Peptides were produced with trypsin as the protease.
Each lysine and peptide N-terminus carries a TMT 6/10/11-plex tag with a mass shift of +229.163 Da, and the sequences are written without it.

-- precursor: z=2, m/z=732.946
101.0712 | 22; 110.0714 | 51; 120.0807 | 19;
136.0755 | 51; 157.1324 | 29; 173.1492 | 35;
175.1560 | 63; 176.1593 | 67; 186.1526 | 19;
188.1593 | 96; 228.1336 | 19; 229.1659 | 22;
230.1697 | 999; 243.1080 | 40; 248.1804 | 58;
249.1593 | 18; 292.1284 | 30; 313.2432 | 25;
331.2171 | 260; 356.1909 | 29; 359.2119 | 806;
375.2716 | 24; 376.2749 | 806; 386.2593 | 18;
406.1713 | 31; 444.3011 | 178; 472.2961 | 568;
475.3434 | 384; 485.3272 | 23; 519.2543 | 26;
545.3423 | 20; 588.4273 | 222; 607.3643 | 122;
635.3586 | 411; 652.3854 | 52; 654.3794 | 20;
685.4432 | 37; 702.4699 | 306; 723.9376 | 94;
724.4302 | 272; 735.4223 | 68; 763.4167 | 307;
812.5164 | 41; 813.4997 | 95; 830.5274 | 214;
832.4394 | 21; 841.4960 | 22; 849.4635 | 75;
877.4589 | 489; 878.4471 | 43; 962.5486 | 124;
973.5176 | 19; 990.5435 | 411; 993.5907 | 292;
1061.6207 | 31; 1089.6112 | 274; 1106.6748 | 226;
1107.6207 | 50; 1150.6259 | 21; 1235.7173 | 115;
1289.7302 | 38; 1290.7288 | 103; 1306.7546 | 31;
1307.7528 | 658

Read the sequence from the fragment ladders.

Precursor (2+) at m/z 732.946: neutral mass 1463.877 Da.

In the y series, reading runs from the C-terminus and begins at water plus a proton (19.018):
y1 376.2749: +357.2571 = K(+229.16)
y2 475.3434: +99.0685 = V
y3 588.4273: +113.0839 = L/I
y4 702.4699: +114.0426 = N
y5 830.5274: +128.0575 = Q
y6 993.5907: +163.0633 = Y
y7 1106.6748: +113.0841 = L/I
From the last y ion to the whole peptide (MH+): 358.21 = E with the terminal +229.16

b ladder as read from the N-terminus, with a proton (1.007) as the base:
b1 359.2119: +358.2046 = E with the terminal +229.16
b2 472.2961: +113.0842 = L/I
b3 635.3586: +163.0625 = Y
b4 763.4167: +128.0581 = Q
b5 877.4589: +114.0422 = N
b6 990.5435: +113.0846 = L/I
b7 1089.6112: +99.0677 = V
The gap from the last b ion to the whole peptide (MH+, less water) is 357.26, which corresponds to K(+229.16)

We match the spectrum to ELYQNLVK, calculated mass 1463.875 Da. The masses do not tell L from I, so that choice is not read from the ladders.

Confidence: 0.99
Fragment annotation:
Imm-Q: 101.0712
Imm-Y: 136.0755
NL internal: 228.1336
cleaved tag: 230.1697
QN internal: 243.1080
YQ internal: 292.1284
a1: 331.2171
QNL internal: 356.1909
b1: 359.2119
y1: 376.2749
YQN internal: 406.1713
a2: 444.3011
b2: 472.2961
y2: 475.3434
LYQN internal: 519.2543
y3: 588.4273
a3: 607.3643
b3: 635.3586
y4-NH3: 685.4432
y4: 702.4699
precursor-H2O++: 723.9376
precursor-NH3++: 724.4302
a4: 735.4223
b4: 763.4167
y5-NH3: 813.4997
y5: 830.5274
a5: 849.4635
b5: 877.4589
a6: 962.5486
b6-NH3: 973.5176
b6: 990.5435
y6: 993.5907
a7: 1061.6207
b7: 1089.6112
y7: 1106.6748